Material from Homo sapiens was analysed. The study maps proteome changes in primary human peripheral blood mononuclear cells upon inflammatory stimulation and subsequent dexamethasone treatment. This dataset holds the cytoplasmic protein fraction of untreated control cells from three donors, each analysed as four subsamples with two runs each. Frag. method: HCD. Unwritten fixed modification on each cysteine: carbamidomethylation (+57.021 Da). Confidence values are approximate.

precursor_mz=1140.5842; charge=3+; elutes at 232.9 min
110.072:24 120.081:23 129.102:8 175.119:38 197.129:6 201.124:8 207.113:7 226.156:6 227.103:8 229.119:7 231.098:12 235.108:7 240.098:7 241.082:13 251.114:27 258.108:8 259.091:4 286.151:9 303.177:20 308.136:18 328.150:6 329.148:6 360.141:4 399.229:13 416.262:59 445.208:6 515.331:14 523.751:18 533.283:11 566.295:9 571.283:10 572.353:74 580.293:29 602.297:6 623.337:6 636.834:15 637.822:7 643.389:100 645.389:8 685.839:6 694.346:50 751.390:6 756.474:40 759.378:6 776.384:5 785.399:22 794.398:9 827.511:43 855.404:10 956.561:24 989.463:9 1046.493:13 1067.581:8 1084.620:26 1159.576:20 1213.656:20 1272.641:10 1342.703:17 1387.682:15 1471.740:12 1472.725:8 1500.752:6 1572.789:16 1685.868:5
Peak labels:
| m/z | ion |
|---|---|
| 175.119 | y1 +R |
| 303.177 | y2 +Q |
| 416.262 | y3 +L |
| 515.331 | y4 +V |
| 572.353 | y5 +G |
| 643.389 | y6 +A |
| 756.474 | y7 +I |
| 827.511 | y8 +A |
| 956.561 | y9 +E |
| 1084.620 | y10 +Q |
| 1213.656 | y11 +E |
| 1342.703 | y12 +E |
| 1471.740 | y13 +E |
| 1572.789 | y14 +T |
| 1685.868 | y15 +L |
| 251.114 | b2 +[Acetyl]-AH |
| 308.136 | b3 +G |
| 533.283 | b5 +PK |
| 759.378 | b7 +PE |
| 989.463 | b9 +TE |
| 1046.493 | b10 +G |
| 523.751 | b10 2+ |
| 1159.576 | b11 +L |
| 580.293 | b11 2+ |
| 636.834 | b12 2+ +L |
| 1387.682 | b13 +D |
| 694.346 | b13 2+ |
| 794.398 | b15 2+ +LS |
| 286.151 | y2-NH3 |
| 1067.581 | y10-NH3 |
| 571.283 | b11-H2O 2+ |
| 685.839 | b13-NH3 2+ |
| 785.399 | b15-H2O 2+ |
| 201.124 | int LS |
| 207.113 | int SF-CO |
| 226.156 | int PK |
| 227.103 | int PE |
| 229.119 | int LD |
| 231.098 | int ET |
| 235.108 | int SF |
| 240.098 | int EQ-H2O |
| 241.082 | int EE-H2O |
| 258.108 | int EQ |
| 259.091 | int EE |
| 328.150 | int PET |
| 329.148 | int QEA |
| 360.141 | int ETE |
| 110.072 | imm H |
| 120.081 | imm F |
Best hit: [Acetyl]-AHGPKPETEGLLDLSFLTEEEQEAIAGVLQR
Probability: 0.99
Competing matches: none
Calculated monoisotopic mass: 3418.7256 Da
Matched intensity: 89%
Backbone bonds with an ion: 25 of 30
Source protein: Synaptotagmin-like protein 1 (SYTL1, Q8IYJ3)
Species: Homo sapiens
Measured neutral mass: 3418.731 Da